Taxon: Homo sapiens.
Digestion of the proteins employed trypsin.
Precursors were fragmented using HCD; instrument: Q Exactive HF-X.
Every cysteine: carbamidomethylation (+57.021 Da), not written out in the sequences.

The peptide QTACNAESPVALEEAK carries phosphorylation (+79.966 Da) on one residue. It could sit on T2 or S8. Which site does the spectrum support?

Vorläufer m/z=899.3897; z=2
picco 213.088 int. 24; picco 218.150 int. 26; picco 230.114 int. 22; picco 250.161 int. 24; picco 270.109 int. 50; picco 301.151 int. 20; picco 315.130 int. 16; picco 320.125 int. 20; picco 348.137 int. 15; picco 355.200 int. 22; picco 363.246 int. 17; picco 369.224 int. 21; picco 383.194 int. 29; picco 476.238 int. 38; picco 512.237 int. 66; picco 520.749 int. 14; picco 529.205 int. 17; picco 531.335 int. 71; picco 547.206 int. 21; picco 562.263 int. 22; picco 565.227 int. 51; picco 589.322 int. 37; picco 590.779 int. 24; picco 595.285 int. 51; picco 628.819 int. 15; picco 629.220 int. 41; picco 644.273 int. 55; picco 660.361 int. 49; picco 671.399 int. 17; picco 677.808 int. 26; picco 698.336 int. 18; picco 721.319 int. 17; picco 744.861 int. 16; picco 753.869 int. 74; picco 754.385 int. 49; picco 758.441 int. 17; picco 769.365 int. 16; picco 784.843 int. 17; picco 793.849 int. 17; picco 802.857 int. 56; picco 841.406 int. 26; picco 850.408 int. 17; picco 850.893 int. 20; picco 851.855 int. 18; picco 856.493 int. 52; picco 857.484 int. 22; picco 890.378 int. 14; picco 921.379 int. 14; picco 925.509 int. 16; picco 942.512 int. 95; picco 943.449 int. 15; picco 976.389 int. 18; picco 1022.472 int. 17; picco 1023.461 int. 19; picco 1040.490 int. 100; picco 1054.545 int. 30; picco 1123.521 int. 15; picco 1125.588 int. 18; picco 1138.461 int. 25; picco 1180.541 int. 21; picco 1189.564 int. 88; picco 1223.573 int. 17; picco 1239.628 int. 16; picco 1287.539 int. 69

S8 is the modified position, so the peptide reads QTACNAES(+79.97)PVALEEAK. The ion evidence from b2 at 230.114, b3 at 301.151 and y9^2 at 512.237 matches a modified S8 and not a modification on T2.

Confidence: 0.99
Peak labels:
218.150: y2 +AK
476.238: y4 +EE
589.322: y5 +L
660.361: y6 +A
856.493: y8 +PV
512.237: y9^2 +S(+79.97)
1223.573: y11 +AE
784.843: y14^2 +ACN
230.114: b2 +QT
301.151: b3 +A
925.509: y9-98
1054.545: y10-98
1125.588: y11-98
1239.628: y12-98
213.088: b2-17
850.408: p-98^2
890.378: p-18^2
315.130: int NAE